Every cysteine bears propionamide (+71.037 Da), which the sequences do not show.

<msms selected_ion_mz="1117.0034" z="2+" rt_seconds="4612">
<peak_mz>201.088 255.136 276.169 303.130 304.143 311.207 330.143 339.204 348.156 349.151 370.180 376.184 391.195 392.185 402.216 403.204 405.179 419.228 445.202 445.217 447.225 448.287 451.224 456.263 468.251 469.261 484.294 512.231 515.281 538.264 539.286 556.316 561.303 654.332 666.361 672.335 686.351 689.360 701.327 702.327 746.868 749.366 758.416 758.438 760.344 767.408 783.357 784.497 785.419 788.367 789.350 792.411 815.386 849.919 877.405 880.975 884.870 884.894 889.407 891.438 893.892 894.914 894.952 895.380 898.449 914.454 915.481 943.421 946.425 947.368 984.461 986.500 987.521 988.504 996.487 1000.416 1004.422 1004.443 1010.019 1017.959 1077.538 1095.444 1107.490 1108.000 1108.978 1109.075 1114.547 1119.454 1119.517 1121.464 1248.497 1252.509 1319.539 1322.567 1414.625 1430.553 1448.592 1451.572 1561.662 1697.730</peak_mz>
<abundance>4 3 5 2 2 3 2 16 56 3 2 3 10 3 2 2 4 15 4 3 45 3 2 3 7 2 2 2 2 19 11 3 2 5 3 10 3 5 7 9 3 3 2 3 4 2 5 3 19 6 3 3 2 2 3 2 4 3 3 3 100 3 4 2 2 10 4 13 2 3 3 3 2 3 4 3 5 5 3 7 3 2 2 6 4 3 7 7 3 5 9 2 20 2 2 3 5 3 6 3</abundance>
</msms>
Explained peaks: 276.169 y2, 391.195 y3, 538.264 y4, 701.327 y5, 788.367 y6, 889.407 y7, 1004.422 y8, 1119.454 y9, 1248.497 y10, 1319.539 y11, 1448.592 y12, 1561.662 y13, 893.892 y15²⁺, 943.421 y16²⁺, 201.088 b2, 348.156 b3, 447.225 b4, 672.335 b6, 785.419 b7, 914.454 b8, 1114.547 b10, 1430.553 y12-H2O, 884.894 y15-H2O²⁺, 330.143 b3-H2O, 654.332 b6-H2O, 767.408 b7-H2O, 419.228 a4, 1108.000 precursor-H2O²⁺, 339.204 int. PQL, 539.286 int. PQLEA
Hits:
1. AEFVPQLEAEDDTSYFDTR [0.99]
Mass error: +2.9 ppm | Share of listed intensity explained: 66% | Bond coverage: 15 of 18 | Protein: Microtubule-associated serine/threonine-protein kinase 3 (MAST3, O60307) | Residues: 653-671 | Taxon: Homo sapiens | Measured neutral mass: 2231.992 Da

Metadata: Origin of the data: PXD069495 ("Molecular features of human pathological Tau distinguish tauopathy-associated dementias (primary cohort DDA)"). The sample derives from Homo sapiens. Peptides were produced with trypsin as the protease. Instrument: timsTOF Pro.